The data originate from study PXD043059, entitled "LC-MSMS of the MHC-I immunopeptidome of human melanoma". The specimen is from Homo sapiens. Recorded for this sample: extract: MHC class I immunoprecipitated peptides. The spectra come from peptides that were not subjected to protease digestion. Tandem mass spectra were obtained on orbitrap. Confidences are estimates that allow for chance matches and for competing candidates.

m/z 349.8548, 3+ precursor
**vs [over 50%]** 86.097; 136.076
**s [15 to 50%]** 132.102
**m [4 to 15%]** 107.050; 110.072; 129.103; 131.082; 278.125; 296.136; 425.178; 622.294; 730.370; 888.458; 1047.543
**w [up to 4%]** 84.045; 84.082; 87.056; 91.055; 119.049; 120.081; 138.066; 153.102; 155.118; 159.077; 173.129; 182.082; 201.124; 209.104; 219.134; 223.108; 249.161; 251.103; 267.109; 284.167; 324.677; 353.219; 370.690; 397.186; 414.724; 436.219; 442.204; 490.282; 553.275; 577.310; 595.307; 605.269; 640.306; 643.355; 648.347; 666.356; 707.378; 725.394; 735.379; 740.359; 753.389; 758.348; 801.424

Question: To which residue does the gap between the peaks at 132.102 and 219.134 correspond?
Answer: Taking the difference yields 87.032, in agreement with serine (S), residue mass 87.032.

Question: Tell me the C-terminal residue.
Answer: Residue: leucine or isoleucine (L/I).

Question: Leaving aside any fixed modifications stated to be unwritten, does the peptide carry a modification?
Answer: The answer is no.

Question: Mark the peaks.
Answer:
132.102 → y_1
219.134 → y_2
159.077 → b_2
296.136 → b_3
425.178 → b_4
553.275 → b_5
666.356 → b_6
201.124 → y_2-H2O
278.125 → b_3-H2O
648.347 → b_6-H2O
324.677 → b_6-H2O 2+
131.082 → a_2
397.186 → a_4
1047.543 → p
209.104 → internal AH
223.108 → internal YS-CO
251.103 → internal YS
267.109 → internal HE
84.045 → E-H2O immonium
84.082 → K-NH3 immonium
86.097 → L/I immonium
110.072 → H immonium
136.076 → Y immonium

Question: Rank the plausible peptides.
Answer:
* SAHEKLYSL (0.99)

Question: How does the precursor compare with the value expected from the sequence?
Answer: Theoretical m/z = 349.8538, thus error = +2.8 ppm.

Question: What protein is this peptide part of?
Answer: Regulatory-associated protein of mTOR (RPTOR, Q8N122), residues 599 to 607.

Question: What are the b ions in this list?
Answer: b2, b3, b4, b5 and b6.

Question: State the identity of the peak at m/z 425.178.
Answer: Assignment for m/z 425.178: b_4, i.e. the first 4 residues (SAHE), charge 1+.